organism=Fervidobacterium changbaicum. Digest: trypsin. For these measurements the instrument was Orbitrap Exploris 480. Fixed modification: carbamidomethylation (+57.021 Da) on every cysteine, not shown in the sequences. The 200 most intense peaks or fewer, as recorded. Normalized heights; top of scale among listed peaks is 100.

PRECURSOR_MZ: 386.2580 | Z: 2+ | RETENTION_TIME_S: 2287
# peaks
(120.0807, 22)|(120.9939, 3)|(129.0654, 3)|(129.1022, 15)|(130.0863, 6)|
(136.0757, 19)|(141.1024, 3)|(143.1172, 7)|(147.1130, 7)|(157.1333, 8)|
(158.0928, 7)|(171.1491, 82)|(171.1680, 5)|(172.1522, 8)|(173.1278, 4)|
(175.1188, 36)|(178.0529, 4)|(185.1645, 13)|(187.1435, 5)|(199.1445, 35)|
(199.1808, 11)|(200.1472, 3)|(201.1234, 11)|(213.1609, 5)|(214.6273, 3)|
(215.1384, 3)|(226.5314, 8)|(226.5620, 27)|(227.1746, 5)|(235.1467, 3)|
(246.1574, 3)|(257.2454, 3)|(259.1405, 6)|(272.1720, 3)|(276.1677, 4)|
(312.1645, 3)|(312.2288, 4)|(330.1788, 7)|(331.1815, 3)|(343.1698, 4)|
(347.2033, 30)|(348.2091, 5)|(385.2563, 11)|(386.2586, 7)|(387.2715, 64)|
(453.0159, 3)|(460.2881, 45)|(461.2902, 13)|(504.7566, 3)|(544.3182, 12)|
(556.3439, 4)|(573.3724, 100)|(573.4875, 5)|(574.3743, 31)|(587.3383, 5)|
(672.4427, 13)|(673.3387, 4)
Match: VVILATR 99%
Modified residues: none | Chemical formula: C35H66N10O9 | Theoretical neutral mass: 770.5014 Da | Intensity explained: 62% | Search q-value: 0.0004 | Protein match: ABC transporter ATP-binding protein (CBS1_02920, A0ABX5QQQ9)
Fragment assignments: 175.1188 (y1), 276.1677 (y2), 347.2033 (y3), 460.2881 (y4), 573.3724 (y5), 672.4427 (y6), 199.1445 (b2), 312.2288 (b3), 158.0928 (y1-NH3), 259.1405 (y2-NH3), 330.1788 (y3-NH3), 556.3439 (y5-NH3), 171.1491 (a2), 386.2586 (precursor(2+)), 185.1645 (internal VI-CO), 199.1808 (internal IL-CO), 213.1609 (internal VI), 227.1746 (internal IL), 172.1522 (a2 13C), 200.1472 (b2 13C), 331.1815 (y3-NH3 13C), 348.2091 (y3 13C), 461.2902 (y4 13C), 574.3743 (y5 13C)